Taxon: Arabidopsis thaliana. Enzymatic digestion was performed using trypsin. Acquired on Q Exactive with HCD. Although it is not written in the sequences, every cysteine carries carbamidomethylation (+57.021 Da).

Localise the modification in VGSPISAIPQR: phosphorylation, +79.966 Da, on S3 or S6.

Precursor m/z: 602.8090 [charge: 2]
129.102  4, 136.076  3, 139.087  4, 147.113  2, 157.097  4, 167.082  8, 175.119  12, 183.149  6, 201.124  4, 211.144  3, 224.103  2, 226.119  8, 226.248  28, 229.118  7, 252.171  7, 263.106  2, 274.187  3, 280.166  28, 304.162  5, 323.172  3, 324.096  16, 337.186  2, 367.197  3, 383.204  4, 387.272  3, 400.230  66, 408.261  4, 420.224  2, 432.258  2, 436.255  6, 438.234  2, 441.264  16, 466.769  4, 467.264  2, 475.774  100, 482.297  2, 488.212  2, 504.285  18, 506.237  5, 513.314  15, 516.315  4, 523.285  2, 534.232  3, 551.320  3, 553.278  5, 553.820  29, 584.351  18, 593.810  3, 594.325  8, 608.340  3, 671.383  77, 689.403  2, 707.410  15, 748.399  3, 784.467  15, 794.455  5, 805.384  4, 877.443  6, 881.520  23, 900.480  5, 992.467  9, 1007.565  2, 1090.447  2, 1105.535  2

The modification lies on S3, hence VGS[Phospho]PISAIPQR. For y8^2 at 441.264, y6 at 671.383 and y8 at 881.520, S3 gives a match and placement on S6 gives none.

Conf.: confident
Peak assignments: 175.119 (y1); 400.230 (y3); 513.314 (y4); 584.351 (y5); 671.383 (y6); 784.467 (y7); 881.520 (y8); 441.264 (y8^2); 1105.535 (y10); 553.278 (y10^2); 157.097 (b2); 324.096 (b3); 534.232 (b5); 805.384 (b8); 383.204 (y3-NH3); 432.258 (y8-H2O^2); 475.774 (y9-H3PO4^2); 1007.565 (y10-H3PO4); 504.285 (y10-H3PO4^2); 139.087 (b2-H2O); 226.119 (b3-H3PO4); 323.172 (b4-H3PO4); 436.255 (b5-H3PO4); 523.285 (b6-H3PO4); 594.325 (b7-H3PO4); 707.410 (b8-H3PO4); 129.102 (a2); 506.237 (a5); 553.820 (precursor-H3PO4^2); 183.149 (int. PI-CO); 201.124 (int. IS); 211.144 (int. PI); 482.297 (int. PISAI)